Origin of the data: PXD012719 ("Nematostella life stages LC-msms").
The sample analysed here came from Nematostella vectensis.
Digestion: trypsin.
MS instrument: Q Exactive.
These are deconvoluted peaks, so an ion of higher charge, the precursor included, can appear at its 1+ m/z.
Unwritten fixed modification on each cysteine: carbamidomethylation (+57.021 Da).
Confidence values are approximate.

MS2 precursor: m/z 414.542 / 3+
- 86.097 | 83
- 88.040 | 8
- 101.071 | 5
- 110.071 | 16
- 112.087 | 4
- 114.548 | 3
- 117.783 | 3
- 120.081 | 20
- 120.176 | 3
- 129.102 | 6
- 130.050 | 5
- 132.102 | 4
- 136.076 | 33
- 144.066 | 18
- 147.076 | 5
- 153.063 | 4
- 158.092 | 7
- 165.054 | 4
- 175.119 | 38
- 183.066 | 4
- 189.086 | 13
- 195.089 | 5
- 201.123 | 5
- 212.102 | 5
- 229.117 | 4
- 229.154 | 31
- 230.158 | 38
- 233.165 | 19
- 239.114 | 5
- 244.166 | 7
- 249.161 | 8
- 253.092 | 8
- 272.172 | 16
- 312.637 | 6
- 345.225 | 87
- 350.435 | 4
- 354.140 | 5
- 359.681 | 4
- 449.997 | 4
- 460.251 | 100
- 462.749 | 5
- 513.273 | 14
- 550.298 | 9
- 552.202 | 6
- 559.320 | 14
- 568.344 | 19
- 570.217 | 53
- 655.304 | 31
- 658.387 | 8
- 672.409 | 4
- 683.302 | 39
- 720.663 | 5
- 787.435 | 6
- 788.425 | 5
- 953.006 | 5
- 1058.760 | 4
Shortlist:
  DTTHDLVDGLR (prob. 99%)
Mods: none | Intensity explained: 64% | Source protein: W2 domain-containing protein (NEMVEDRAFT_v1g218444, A7SW76) | Protein positions: 918-928 | Protein's organism: Nematostella vectensis | Measured neutral mass: 1240.604 Da
Peak assignments:
86.097	immonium L/I
88.040	a1
110.071	immonium H
112.087	immonium R-17
158.092	y1-17
175.119	y1
189.086	a2
201.123	int. DL-28
229.117	int. DL
239.114	int. TH
253.092	int. HD
345.225	y3
354.140	int. THD
460.251	y4
462.749	y8^2
513.273	y9^2
552.202	b5-18
559.320	y5
570.217	b5
655.304	a6
672.409	y6
683.302	b6
787.435	y7